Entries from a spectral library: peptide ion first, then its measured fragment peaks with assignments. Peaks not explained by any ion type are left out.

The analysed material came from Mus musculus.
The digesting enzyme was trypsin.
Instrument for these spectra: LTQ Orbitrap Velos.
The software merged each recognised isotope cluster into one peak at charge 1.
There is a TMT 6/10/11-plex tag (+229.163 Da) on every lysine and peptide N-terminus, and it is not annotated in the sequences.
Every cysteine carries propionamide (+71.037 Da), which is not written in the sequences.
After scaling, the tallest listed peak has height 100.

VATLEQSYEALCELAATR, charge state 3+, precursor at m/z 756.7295
102.054(21%) E immonium
136.076(100%) Y immonium
258.157(34%) y2-H2O
347.202(21%) y3
418.244(18%) y4
501.326(20%) b3
531.329(19%) y5
614.406(78%) b4
660.372(34%) y6
743.453(89%) b5
834.417(94%) y7
871.509(25%) b6
940.531(70%) b7-H2O
947.510(43%) y8
958.544(41%) b7
1018.535(61%) y9
1147.585(60%) y10
1250.657(14%) b9
1397.674(19%) y12
Probability: 0.99